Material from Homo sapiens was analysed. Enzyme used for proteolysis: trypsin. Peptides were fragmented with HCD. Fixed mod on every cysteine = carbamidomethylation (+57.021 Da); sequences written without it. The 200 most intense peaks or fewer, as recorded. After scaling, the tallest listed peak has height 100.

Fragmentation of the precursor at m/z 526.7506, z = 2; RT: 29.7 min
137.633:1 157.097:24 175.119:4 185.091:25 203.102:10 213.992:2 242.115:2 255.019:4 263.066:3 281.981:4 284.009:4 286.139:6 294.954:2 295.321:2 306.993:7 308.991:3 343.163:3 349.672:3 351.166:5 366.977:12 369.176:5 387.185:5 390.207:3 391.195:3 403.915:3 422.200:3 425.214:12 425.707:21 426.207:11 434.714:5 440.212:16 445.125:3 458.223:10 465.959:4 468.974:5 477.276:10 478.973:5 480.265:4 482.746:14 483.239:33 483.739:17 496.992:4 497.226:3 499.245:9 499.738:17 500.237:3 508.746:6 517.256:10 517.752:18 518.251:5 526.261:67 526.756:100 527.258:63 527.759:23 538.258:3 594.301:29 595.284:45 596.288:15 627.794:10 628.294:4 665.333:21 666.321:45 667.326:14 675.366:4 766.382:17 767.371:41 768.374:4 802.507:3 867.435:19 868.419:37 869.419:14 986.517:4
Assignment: SPTTAGFSQ[Deamidated]R
Confidence in the match: very strong
Elemental formula: C44H69N13O17; Calculated mass: 1051.4934 Da; Bonds covered: 8 of 9; Source protein: C-Jun-amino-terminal kinase-interacting protein 3 (MAPK8IP3, Q9UPT6); Organism: Homo sapiens; Measured neutral mass: 1051.487 Da
Fragment assignments:
m/z 175.12: y1
m/z 391.20: y3
m/z 538.26: y4
m/z 595.28: y5
m/z 666.32: y6
m/z 767.37: y7
m/z 868.42: y8
m/z 434.71: y8(2+)
m/z 483.24: y9(2+)
m/z 185.09: b2
m/z 286.14: b3
m/z 387.19: b4
m/z 458.22: b5
m/z 425.71: y8-H2O(2+)
m/z 369.18: b4-H2O
m/z 440.21: b5-H2O
m/z 497.23: b6-H2O
m/z 157.10: a2
m/z 517.75: precursor-H2O(2+)
m/z 526.76: precursor(2+)
m/z 203.10: TT internal
m/z 426.21: y8-H2O(2+) iso1
m/z 483.74: y9(2+) iso1
m/z 518.25: precursor-H2O(2+) iso1
m/z 527.26: precursor(2+) iso1
m/z 527.76: precursor(2+) iso2
m/z 596.29: y5 iso1
m/z 667.33: y6 iso1
m/z 768.37: y7 iso1
m/z 869.42: y8 iso1